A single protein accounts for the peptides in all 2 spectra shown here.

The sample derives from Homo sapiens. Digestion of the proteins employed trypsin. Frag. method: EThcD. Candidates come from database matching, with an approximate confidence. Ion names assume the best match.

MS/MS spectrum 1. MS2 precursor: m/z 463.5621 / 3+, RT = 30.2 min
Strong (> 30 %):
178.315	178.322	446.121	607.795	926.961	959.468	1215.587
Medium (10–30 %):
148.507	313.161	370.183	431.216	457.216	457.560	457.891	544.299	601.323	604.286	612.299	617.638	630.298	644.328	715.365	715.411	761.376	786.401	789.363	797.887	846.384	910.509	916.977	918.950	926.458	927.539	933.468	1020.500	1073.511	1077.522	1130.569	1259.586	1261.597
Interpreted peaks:
- z11++, 607.795
- z11+H, 1215.587
- c10, 959.468
- z9, 1020.500
- c12++, 630.298
- z6, 715.365
- z10, 1077.522
- z8, 933.468
- z3, 431.216
- c6, 604.286
- c5, 457.216
- z7, 786.401
- prec-H2O+++ 13C, 457.891
- c9, 846.384
- c8, 789.363
- c11, 1073.511
- c4, 370.183
- z4, 544.299
- prec-H2O+++, 457.560
- z5, 601.323
- c3, 313.161
- c12, 1259.586
Top hit: GTHGSFANGINWK 99%

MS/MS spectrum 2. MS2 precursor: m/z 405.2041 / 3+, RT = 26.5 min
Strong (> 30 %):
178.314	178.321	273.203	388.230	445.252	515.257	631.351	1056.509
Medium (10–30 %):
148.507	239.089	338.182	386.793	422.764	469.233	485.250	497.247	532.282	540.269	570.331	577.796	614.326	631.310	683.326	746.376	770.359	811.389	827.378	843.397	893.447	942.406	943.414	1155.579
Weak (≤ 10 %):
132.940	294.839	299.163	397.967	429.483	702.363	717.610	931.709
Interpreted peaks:
- c9, 1056.509
- c6, 631.351
- b5, 515.257
- c2, 273.203
- c3, 388.230
- c4, 445.252
- b6, 614.326
- y7, 843.397
- z3, 469.233
- z7, 827.378
- z6, 770.359
- y3, 485.250
- y2, 338.182
- c5, 532.282
- c7, 746.376
- c8, 893.447
- z5, 683.326
- z8+H, 943.414
- b5-H2O, 497.247
- z8, 942.406
Top hit: RVDGSVDFYR 99%

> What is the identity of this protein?
Ficolin-2 (FCN2, Q15485).

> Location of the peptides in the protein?
RVDGSVDFYR (148-157), GTHGSFANGINWK (282-294).

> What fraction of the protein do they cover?
Of the 313 residues in the protein, the peptides cover 23, or 7%.